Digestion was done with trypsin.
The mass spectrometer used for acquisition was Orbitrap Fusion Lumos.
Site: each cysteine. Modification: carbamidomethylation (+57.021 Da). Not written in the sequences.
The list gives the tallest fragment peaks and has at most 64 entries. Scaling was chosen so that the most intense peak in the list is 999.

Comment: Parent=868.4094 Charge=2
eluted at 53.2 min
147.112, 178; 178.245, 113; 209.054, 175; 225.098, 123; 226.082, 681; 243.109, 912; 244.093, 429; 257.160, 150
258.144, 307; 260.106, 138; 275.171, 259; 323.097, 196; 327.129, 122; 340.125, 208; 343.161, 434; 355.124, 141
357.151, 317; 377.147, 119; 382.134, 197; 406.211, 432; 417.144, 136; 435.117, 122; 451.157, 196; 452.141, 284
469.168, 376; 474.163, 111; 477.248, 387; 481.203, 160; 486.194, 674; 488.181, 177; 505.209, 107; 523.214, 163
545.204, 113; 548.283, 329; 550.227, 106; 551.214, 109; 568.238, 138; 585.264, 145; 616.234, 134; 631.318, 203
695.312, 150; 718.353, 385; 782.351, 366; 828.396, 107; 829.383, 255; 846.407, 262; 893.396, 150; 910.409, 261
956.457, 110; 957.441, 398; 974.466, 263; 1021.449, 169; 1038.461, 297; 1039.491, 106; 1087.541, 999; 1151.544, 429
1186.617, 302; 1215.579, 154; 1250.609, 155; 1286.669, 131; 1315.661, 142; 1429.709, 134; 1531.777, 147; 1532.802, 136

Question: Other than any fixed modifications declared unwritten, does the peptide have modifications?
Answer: Yes. The peptide carries the following: oxidation on M10.

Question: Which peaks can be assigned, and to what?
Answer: 147.11 (y1), 225.10 (b2-H2O), 226.08 (b2-NH3), 243.11 (b2), 244.09 (internal NE), 257.16 (y2-H2O), 258.14 (y2-NH3), 260.11 (internal MQ), 275.17 (y2), 340.13 (b3-NH3), 343.16 (internal NEV), 357.15 (b3), 377.15 (internal SM[Oxidation]AA), 406.21 (y3), 469.17 (b4-NH3), 477.25 (y4), 486.19 (b4), 548.28 (y5), 568.24 (b5-NH3), 585.26 (b5), 631.32 (y6-CH4SO), 695.31 (y6), 718.35 (y7-CH4SO), 782.35 (y7), 846.41 (y8-CH4SO), 910.41 (y8), 974.47 (y9-CH4SO), 1021.45 (y9-NH3), 1038.46 (y9), 1151.54 (y10), 1186.62 (y11-CH4SO), 1250.61 (y11), 1315.66 (y12-CH4SO), 1429.71 (y13-CH4SO)

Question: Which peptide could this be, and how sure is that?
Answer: NQNEVLQQSM[Oxidation]AAMQK
Conf.: 99%
Other candidates: none

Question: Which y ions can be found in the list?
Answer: y1, y2, y3, y4, y5, y6, y7, y8, y9, y10 and y11.